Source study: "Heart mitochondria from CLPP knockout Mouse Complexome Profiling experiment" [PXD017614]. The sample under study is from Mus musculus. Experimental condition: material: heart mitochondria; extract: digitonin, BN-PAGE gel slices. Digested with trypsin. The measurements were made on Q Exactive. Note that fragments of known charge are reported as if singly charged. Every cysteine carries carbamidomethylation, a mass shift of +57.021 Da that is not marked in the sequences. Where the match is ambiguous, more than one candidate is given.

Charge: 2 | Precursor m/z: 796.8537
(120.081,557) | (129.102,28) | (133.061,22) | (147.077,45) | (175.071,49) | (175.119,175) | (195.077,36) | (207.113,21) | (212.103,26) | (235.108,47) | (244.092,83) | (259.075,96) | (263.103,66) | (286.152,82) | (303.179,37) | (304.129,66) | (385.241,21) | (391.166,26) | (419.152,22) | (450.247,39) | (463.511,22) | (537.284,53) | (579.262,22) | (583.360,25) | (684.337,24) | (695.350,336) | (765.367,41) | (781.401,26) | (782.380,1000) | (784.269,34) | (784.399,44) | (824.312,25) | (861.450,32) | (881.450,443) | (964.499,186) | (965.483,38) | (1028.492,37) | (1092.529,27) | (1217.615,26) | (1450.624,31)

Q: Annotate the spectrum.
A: 782.38 (y7), 120.08 (immonium F), 881.45 (y8), 695.35 (y6), 175.12 (y1), 244.09 (internal-DQ), 286.15 (y2-NH3), 263.10 (internal-FD), 304.13 (b3-H2O), 537.28 (y4), 175.07 (b2), 235.11 (internal-SF), 147.08 (a2), 450.25 (y3), 1028.49 (y9), 303.18 (y2), 391.17 (internal-M(ox)VSG), 419.15 (b4-H2O), 207.11 (internal-SF-CO)

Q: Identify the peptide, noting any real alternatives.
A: SSFDQM(ox)VSGTSFQR
Reliability: very high

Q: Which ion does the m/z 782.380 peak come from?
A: m/z 782.380 is y7: the last 7 residues (SGTSFQR), charge 1+.